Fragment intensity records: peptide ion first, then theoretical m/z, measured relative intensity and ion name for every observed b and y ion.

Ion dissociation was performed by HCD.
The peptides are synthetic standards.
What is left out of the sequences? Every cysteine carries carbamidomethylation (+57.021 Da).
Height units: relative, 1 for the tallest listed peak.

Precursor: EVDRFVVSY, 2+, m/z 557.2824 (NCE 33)
182.081 = 1.000 = y1
229.118 = 0.019 = b2
269.113 = 0.863 = y2
324.161 = 0.012 = b5^2+
368.182 = 0.023 = y3
373.695 = 0.019 = b6^2+
466.745 = 0.008 = b8^2+
500.246 = 0.079 = b4
647.315 = 0.162 = b5
746.383 = 0.590 = b6
770.420 = 0.021 = y6
845.452 = 0.654 = b7
885.446 = 0.131 = y7
932.484 = 0.226 = b8
984.515 = 0.007 = y8

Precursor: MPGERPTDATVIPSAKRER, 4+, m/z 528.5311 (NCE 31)
175.119 = 0.048 = y1
229.101 = 0.011 = b2
304.162 = 0.004 = y2
386.231 = 0.029 = y10^3+
422.243 = 0.143 = y7^2+
442.700 = 0.006 = b8^2+
478.219 = 0.005 = b9^2+
478.785 = 0.053 = y8^2+
566.320 = 0.023 = y15^3+
578.844 = 0.037 = y10^2+
609.334 = 0.014 = y16^3+
614.362 = 0.072 = y11^2+
628.341 = 0.346 = y17^3+
660.692 = 1.000 = y18^3+
671.875 = 0.009 = y12^2+
746.427 = 0.006 = y6
770.926 = 0.022 = y14^2+
843.480 = 0.048 = y7
904.478 = 0.004 = b17^2+
955.430 = 0.008 = b9

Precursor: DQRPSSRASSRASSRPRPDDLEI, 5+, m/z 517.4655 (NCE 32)
132.102 = 1.000 = y1
200.601 = 0.024 = b3^2+
244.093 = 0.078 = b2
261.145 = 0.064 = y2
400.194 = 0.153 = b3
410.210 = 0.070 = b11^3+
414.210 = 0.068 = b7^2+
586.303 = 0.110 = y16^3+
599.315 = 0.056 = y10^2+
614.811 = 0.189 = b11^2+
628.328 = 0.045 = b17^3+

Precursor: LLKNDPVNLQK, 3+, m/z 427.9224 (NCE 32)
147.113 = 0.263 = y1
227.175 = 0.135 = b2
275.171 = 0.329 = y2
292.674 = 0.222 = b5^2+
341.200 = 0.136 = b6^2+
349.713 = 0.115 = y6^2+
355.270 = 0.017 = b3
388.255 = 0.258 = y3
390.734 = 0.010 = b7^2+
447.756 = 0.014 = b8^2+
469.313 = 0.105 = b4
502.298 = 1.000 = y4
504.298 = 0.022 = b9^2+
528.296 = 0.186 = y9^2+
584.340 = 0.671 = b5
584.838 = 0.060 = y10^2+
601.367 = 0.191 = y5
681.393 = 0.317 = b6
698.420 = 0.420 = y6
780.461 = 0.032 = b7
813.446 = 0.068 = y7
894.504 = 0.033 = b8
927.489 = 0.195 = y8

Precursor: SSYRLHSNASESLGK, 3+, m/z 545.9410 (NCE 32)
147.113 = 0.789 = y1
159.113 = 0.033 = y3^2+
175.071 = 0.131 = b2
204.134 = 1.000 = y2
317.218 = 0.168 = y3
372.693 = 0.656 = b6^2+
403.206 = 0.029 = y8^2+
404.250 = 0.392 = y4
416.209 = 0.505 = b7^2+
473.230 = 0.578 = b8^2+
494.236 = 0.264 = b4
508.749 = 0.692 = b9^2+
515.252 = 0.200 = y10^2+
533.293 = 0.191 = y5
552.265 = 0.321 = b10^2+
571.794 = 0.047 = y11^2+
607.320 = 0.319 = b5
616.786 = 0.493 = b11^2+
620.325 = 0.598 = y6
649.844 = 0.099 = y12^2+
660.302 = 0.681 = b12^2+
691.362 = 0.531 = y7
716.844 = 0.075 = b13^2+
731.376 = 0.462 = y13^2+
744.379 = 0.639 = b6
774.892 = 0.239 = y14^2+
805.405 = 0.364 = y8
831.411 = 0.047 = b7
892.437 = 0.501 = y9
945.454 = 0.048 = b8
1016.491 = 0.078 = b9
1319.597 = 0.035 = b12

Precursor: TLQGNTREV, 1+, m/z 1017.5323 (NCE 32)
215.139 = 0.174 = b2
343.198 = 0.173 = b3
504.278 = 0.239 = y4
615.310 = 0.235 = b6
675.342 = 0.283 = y6
771.411 = 1.000 = b7
803.401 = 0.265 = y7
900.453 = 0.482 = b8